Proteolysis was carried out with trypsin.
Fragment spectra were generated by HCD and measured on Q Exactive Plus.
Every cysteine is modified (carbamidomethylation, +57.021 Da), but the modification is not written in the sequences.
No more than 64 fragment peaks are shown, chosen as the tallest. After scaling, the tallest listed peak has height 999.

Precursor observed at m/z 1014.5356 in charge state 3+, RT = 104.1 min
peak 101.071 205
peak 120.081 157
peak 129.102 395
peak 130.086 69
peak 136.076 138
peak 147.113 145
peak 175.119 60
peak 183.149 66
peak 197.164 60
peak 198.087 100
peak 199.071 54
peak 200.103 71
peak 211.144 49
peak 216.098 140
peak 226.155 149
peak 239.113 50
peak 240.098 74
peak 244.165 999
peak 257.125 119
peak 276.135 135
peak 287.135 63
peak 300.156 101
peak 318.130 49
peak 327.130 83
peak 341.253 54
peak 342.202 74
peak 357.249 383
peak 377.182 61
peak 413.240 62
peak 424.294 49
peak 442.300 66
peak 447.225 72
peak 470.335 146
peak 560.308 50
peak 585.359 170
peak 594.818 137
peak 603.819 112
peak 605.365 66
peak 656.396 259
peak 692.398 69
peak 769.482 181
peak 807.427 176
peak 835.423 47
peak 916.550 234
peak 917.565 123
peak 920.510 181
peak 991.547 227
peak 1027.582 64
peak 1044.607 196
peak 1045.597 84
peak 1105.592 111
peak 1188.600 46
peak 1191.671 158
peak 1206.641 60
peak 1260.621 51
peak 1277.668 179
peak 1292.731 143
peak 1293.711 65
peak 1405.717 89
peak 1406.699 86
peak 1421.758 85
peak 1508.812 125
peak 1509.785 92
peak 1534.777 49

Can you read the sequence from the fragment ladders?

The neutral mass of the precursor (m/z 1014.5356, 3+) is 3040.585 Da.

y series from the C-terminal end, starting value H2O + H+ (19.018):
y1 147.113: +128.095 = K
y2 244.165: +97.052 = P
y3 357.249: +113.084 = L/I
y4 470.335: +113.086 = L/I
y5 585.359: +115.024 = D
y6 656.396: +71.037 = A
y7 769.482: +113.086 = L/I
y8 916.550: +147.068 = F
y9 1044.607: +128.057 = Q
y10 1191.671: +147.064 = F
y11 1292.731: +101.060 = T
y12 1421.758: +129.027 = E
The whole peptide (MH+) lies 1619.83 above the last y ion, matching a gap, left open

b ladder, starting at 1.007 for a proton, read from the N-terminus:
b(n) 341.253: +340.246 = a gap, left open
b(n) 442.300: +101.047 = T
b(n) 605.365: +163.065 = Y
b(n) 692.398: +87.033 = S
b(n) 807.427: +115.029 = D
b(n) 920.510: +113.083 = L/I
b(n) 991.547: +71.037 = A
b(n) 1105.592: +114.045 = N
b(n) 1206.641: +101.049 = T
b(n) 1277.668: +71.027 = A
b(n) 1405.717: +128.049 = Q

Across the two ladders, b 1405.717 to the complement of y 1421.758: 215.12 = tentatively K + S, order unknown

Sequence with mass gaps: (340.246 Da)TYSDLANTAQ(215.12 Da)ETFQFLADLLPK. L is written for L/I.

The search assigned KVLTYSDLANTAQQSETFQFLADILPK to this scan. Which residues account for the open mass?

KVL accounts for the 340.246 gap (calc. 340.247).
QS accounts for the 215.12 gap (calc. 215.091).
Calculated mass 3040.576 Da; observed 3040.585 Da.

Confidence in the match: 99%
Marked peaks:
* 244.17 = y2+
* 129.10 = y1-H2O+
* 357.25 = y3+
* 656.40 = y6+
* 916.55 = y8+
* 991.55 = b9+
* 101.07 = Imm-Q
* 1044.61 = y9+
* 920.51 = b8+
* 769.48 = y7+
* 1277.67 = b12+
* 807.43 = b7+
* 585.36 = y5+
* 1191.67 = y10+
* 120.08 = Imm-F
* 226.16 = y2-H2O+
* 470.34 = y4+
* 147.11 = y1+
* 1292.73 = y11+
* 216.10 = int(NT)
* 136.08 = Imm-Y
* 594.82 = b11-H2O++
* 276.14 = int(FQ)
* 1508.81 = y13+
* 257.13 = int(QQ)
* 603.82 = b11++
* 1105.59 = b10+
* 300.16 = int(DLA)
* 198.09 = int(NT-H2O)
* 1405.72 = b13+
* 1421.76 = y12+
* 342.20 = int(DIL)
* 447.23 = int(FLAD)
* 200.10 = int(AQ)
* 692.40 = b6+
* 130.09 = y1-NH3+
* 605.37 = b5+
* 442.30 = b4+
* 1027.58 = y9-NH3+
* 287.14 = int(ANT)
* 413.24 = int(LADI)
* 377.18 = int(TFQ)
* 1206.64 = b11+
* 341.25 = b3+
* 211.14 = b2-NH3+
* 424.29 = b4-H2O+
* 318.13 = int(SET)